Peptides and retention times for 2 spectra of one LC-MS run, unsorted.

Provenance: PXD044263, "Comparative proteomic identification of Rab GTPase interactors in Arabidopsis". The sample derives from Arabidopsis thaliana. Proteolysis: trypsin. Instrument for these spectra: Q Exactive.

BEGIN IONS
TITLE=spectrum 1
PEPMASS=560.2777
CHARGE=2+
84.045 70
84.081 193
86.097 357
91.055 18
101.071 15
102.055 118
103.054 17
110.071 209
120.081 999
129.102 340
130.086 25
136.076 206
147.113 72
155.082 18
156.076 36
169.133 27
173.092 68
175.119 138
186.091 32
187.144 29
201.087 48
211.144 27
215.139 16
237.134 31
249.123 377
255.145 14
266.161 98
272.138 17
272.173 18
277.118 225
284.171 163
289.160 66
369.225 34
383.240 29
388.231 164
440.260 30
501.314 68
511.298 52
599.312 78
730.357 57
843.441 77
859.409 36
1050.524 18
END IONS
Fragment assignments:
147.113,y1
284.171,y2
383.240,y3
599.312,y5
730.357,y6
843.441,y7
277.118,b2
129.102,y1-H2O
130.086,y1-NH3
266.161,y2-H2O
249.123,a2
237.134,VH internal
84.045,immonium E-H2O
84.081,immonium K-NH3
86.097,immonium L/I
102.055,immonium E
110.071,immonium H
120.081,immonium F
Plausible peptides:
- FELMSEVHK (0.99)
Recorded at 45.7 min

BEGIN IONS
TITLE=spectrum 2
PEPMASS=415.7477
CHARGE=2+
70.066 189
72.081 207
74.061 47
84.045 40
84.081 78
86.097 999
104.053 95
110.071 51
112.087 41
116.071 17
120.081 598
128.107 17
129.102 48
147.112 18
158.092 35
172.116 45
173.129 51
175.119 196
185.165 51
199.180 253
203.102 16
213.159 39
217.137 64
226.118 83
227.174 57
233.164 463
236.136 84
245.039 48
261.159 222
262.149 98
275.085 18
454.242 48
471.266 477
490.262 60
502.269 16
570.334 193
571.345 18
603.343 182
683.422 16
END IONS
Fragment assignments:
175.119,y1
471.266,y4
236.136,y4^2
570.334,y5
683.422,y6
261.159,b2
158.092,y1-NH3
454.242,y4-NH3
233.164,a2
185.165,LV-CO internal
213.159,LV internal
226.118,PQ internal
70.066,immonium P
72.081,immonium V
84.045,immonium Q-NH3
86.097,immonium L/I
112.087,immonium R-NH3
120.081,immonium F
Plausible peptides:
- FLVPQAR (0.99)
Recorded at 43.5 min